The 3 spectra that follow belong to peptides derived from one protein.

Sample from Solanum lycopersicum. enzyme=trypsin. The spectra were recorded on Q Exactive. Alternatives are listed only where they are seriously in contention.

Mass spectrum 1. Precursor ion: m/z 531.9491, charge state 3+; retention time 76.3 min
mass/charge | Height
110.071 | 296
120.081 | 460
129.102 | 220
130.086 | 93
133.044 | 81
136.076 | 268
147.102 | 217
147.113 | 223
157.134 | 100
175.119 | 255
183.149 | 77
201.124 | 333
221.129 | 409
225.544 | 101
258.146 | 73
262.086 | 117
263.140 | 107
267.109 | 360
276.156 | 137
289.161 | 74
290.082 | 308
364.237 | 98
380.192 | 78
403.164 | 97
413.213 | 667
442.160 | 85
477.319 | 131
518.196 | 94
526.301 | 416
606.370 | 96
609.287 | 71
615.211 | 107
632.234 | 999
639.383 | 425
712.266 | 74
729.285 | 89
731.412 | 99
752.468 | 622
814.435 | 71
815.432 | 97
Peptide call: C[+57.0215]ELDNPLILIHEK (firm, 99%)
Ion assignments:
y1 147.113
y2 276.156
y3 413.213
y4 526.301
y5 639.383
y6 752.468
b2 290.082
b3 403.164
b4 518.196
b5 632.234
b6 729.285
y1-H2O 129.102
y1-NH3 130.086
y2-H2O 258.146
b5-NH3 615.211
b6-NH3 712.266
a1 133.044
a2 262.086
HE internal 267.109
LIH internal 364.237
IHE internal 380.192
ILIH internal 477.319
H immonium 110.071

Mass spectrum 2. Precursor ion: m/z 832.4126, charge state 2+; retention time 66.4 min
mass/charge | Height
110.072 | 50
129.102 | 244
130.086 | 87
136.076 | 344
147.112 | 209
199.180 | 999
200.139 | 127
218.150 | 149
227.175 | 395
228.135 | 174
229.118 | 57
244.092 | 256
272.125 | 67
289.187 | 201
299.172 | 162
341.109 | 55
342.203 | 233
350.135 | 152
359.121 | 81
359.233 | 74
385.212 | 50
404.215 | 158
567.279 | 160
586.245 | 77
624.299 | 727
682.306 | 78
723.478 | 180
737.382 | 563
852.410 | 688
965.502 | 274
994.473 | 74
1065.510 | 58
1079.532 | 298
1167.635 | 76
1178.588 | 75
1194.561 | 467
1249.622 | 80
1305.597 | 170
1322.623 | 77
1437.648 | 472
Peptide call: LLDQDNLDLGYDAAK (firm, 99%)
Ion assignments:
y1 147.112
y2 218.150
y3 289.187
y4 404.215
y5 567.279
y6 624.299
y7 737.382
y8 852.410
y9 965.502
y10 1079.532
y11 1194.561
y12 1322.623
y13 1437.648
b2 227.175
b3 342.203
y1-H2O 129.102
y1-NH3 130.086
y2-H2O 200.139
y12-NH3 1305.597
b6-NH3 682.306
a2 199.180
NL internal 228.135
LD internal 229.118
DQ internal 244.092
YDA internal 350.135
DQD internal 359.121
Y immonium 136.076

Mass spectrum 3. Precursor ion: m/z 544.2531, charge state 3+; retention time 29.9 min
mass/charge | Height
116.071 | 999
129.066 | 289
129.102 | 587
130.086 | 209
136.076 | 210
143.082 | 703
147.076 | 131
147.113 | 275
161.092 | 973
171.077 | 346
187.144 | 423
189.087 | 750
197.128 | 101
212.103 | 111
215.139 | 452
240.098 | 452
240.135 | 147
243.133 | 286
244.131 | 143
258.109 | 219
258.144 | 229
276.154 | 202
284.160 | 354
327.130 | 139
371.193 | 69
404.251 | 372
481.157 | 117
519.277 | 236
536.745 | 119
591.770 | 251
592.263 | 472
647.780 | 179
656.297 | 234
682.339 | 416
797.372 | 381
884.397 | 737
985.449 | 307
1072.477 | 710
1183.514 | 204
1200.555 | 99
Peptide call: STIEQSTSDYDKEK (firm, 99%)
Ion assignments:
y1 147.113
y2 276.154
y3 404.251
y4 519.277
y5 682.339
y6 797.372
y7 884.397
y8 985.449
y9 1072.477
y9++ 536.745
y10 1200.555
b2 189.087
y1-H2O 129.102
y1-NH3 130.086
y2-H2O 258.144
y10-NH3 1183.514
y10-H2O++ 591.770
y10-NH3++ 592.263
y11-H2O++ 656.297
b2-H2O 171.077
b3-H2O 284.160
a2 161.092
TI-CO internal 187.144
TI-H2O internal 197.128
TI internal 215.139
EQ-H2O internal 240.098
IE internal 243.133
DK internal 244.131
EQ internal 258.109
IEQ internal 371.193
SDYD internal 481.157
Y immonium 136.076

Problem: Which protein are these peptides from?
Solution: Chaperonin CPN60-2, mitochondrial (LOC101250927, A0A3Q7I956).

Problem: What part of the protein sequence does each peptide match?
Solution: CELDNPLILIHEK (244-256), STIEQSTSDYDKEK (382-395), LLDQDNLDLGYDAAK (500-514).

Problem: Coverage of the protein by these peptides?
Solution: Out of 579 residues, 42; that is 7%.